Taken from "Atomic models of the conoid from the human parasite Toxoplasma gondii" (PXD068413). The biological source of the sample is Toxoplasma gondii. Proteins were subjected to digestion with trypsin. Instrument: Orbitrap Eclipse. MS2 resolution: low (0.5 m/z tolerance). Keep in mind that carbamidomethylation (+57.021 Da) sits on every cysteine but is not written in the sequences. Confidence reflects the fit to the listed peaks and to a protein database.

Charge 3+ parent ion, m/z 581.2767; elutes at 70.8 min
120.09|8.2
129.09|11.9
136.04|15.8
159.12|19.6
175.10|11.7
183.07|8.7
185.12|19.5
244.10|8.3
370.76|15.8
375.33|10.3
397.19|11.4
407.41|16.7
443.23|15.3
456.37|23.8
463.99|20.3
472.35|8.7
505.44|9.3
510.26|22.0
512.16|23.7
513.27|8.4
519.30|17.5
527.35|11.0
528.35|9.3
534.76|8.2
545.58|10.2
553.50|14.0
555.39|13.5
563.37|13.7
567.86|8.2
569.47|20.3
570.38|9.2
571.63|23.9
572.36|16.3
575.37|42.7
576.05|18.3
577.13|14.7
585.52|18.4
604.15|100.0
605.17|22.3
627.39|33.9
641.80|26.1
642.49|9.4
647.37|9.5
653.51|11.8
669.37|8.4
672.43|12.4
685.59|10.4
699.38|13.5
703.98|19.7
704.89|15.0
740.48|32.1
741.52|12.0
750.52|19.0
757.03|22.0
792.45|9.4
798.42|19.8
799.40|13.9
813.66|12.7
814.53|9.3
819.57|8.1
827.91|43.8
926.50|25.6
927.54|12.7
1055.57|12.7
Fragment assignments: 159.12 is imm. W; 175.10 is y(1); 375.33 is y(3); 443.23 is b(4)-NH3; 463.99 is y(7) 2+; 512.16 is y(4); 513.27 is y(4) isotope; 575.37 is precursor-H2O 3+; 585.52 is y(9) 2+; 627.39 is y(5); 641.80 is y(10) 2+; 669.37 is b(6)-H2O; 699.38 is y(11) 2+; 740.48 is y(6); 741.52 is y(6) isotope; 757.03 is y(12) 2+; 926.50 is y(7); 927.54 is y(7) isotope; 1055.57 is y(8)
Leading candidate: QTDDLNEWLDHSIR (high, 99%)
Precursor mass error: +0.9 ppm
Intensity explained: 33%
Cleavages seen: 11 of 13
Protein's organism: Toxoplasma gondii
Precursor neutral mass: 1740.808 Da
Residues the ladder does not order: Q1-T2, S12-I13